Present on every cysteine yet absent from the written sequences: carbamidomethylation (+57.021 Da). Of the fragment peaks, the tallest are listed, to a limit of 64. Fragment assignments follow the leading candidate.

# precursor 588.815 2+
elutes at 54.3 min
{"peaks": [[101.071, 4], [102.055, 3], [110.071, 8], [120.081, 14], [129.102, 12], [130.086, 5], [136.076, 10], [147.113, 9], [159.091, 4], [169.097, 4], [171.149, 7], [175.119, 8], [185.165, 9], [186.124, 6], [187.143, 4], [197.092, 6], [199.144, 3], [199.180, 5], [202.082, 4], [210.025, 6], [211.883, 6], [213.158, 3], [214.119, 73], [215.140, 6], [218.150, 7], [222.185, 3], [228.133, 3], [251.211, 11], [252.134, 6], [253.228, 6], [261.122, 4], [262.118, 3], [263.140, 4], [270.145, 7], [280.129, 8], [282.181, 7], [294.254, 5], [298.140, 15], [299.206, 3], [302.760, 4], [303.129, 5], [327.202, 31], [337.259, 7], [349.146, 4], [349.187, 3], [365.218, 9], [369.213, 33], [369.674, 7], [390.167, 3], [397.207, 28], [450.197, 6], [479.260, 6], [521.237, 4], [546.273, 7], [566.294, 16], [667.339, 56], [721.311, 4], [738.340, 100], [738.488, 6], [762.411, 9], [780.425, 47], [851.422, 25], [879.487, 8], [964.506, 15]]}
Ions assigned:
y6 667.339
y7 780.425
a4 369.213
b4 397.207
y5 566.294
b3 298.140
imm F 120.081
y1-H2O 129.102
y7-H2O 762.411
y3 365.218
y1 147.113
y8 879.487
b3-H2O 280.129
a3 270.145
y2 218.150
internal-TSNF 450.197
y4 479.260
y1-NH3 130.086
internal-TSN 303.129
imm Q 101.071
Candidate: (-17.03)-QSVVLTSNFAK
P(correct): 99%
Modified residues: cyclisation to pyroglutamate on the N-terminus
Calculated mass: 1175.6186 Da
Intensity explained: 40%
Cleavages seen: 8 of 10
Order not shown by the fragments: Q1-V3

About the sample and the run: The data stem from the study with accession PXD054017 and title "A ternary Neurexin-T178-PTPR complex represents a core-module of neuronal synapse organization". Organisms in this study: Mus musculus and Rattus norvegicus. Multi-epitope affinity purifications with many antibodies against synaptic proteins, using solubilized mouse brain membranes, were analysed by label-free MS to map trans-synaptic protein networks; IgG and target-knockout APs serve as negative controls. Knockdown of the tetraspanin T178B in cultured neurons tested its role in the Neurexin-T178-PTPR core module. Proteolysis: trypsin.